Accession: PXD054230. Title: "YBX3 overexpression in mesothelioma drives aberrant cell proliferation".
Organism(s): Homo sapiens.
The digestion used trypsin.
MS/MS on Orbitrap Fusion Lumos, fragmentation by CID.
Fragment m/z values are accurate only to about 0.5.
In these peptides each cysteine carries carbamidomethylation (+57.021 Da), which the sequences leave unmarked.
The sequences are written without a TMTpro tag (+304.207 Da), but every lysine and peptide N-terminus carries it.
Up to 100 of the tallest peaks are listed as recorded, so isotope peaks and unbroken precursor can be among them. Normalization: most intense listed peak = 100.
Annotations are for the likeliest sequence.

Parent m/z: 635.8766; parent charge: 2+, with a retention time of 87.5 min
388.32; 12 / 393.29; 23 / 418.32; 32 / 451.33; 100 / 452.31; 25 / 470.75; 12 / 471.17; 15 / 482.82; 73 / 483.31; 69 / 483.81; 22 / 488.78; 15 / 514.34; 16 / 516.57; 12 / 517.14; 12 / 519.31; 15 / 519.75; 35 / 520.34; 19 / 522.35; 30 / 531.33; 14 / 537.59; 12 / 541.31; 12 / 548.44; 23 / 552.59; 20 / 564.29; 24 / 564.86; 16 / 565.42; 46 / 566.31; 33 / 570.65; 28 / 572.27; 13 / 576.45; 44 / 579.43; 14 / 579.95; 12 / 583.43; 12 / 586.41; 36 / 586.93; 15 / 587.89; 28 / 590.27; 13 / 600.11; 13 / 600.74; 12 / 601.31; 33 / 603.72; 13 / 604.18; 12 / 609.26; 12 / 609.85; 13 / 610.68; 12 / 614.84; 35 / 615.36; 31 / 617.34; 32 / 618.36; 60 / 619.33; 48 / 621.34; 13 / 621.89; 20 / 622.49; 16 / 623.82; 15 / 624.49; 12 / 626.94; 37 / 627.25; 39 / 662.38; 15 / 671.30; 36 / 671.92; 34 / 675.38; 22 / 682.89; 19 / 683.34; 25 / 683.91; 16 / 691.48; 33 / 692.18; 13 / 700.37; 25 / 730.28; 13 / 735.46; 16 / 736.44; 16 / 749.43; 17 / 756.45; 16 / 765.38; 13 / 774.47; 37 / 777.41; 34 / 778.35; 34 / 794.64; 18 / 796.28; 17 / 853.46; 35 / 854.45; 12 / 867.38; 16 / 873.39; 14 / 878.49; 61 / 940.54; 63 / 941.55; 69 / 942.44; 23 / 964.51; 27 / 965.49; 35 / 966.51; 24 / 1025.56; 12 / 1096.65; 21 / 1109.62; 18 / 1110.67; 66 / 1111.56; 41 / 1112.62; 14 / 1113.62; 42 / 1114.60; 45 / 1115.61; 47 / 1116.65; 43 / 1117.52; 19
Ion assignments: y3 +FAR 393.29, y4 +E 522.35, y7 +FAL 853.46, b1 +L 418.32, b2 +F 565.42, b4 +AL 749.43, b5 +E 878.49, b6 +F 1025.56, b7 +A 1096.65, p-H2O^2 627.25, y7 iso1 854.45
Putative peptide: LFALEFAR (90%)
Modifications: only the fixed ones
Matched intensity: 12%
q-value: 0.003
Species: Homo sapiens
Order not fixed by the main ion series: A3-L4